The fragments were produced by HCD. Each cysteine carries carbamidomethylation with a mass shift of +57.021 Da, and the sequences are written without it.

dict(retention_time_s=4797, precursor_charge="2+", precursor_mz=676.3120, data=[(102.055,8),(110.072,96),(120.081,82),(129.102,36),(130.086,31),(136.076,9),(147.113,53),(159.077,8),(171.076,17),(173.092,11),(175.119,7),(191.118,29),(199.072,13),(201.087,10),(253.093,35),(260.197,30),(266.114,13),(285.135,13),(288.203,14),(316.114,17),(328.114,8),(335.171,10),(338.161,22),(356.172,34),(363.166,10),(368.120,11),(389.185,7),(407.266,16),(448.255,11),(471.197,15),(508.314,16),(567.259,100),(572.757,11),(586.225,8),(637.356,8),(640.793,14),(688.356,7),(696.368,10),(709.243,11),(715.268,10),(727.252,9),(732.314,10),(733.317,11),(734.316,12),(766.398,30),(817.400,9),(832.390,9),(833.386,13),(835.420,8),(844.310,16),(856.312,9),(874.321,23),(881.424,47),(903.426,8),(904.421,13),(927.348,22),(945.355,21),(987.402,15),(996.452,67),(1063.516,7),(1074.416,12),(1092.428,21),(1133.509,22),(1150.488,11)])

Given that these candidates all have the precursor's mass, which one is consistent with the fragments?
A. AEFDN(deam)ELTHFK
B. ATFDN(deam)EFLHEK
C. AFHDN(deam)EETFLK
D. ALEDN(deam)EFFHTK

C
Number of matched b and y ions: 3 for A, 3 for B, 18 for C and 2 for D.

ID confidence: confident, 99%
Assigned peaks:
147.11 y1
260.20 y2
407.27 y3
508.31 y4
637.36 y5
766.40 y6
881.42 y7
996.45 y8
1133.51 y9
567.26 y9^2
640.79 y10^2
356.17 b3
471.20 b4
586.23 b5
715.27 b6
844.31 b7
945.36 b8
1092.43 b9
129.10 y1-18
130.09 y1-17
338.16 b3-18
927.35 b8-18
1074.42 b9-18
191.12 a2
253.09 int HD
285.14 int FH
368.12 int HDN(deam)
102.06 imm(E)
110.07 imm(H)
120.08 imm(F)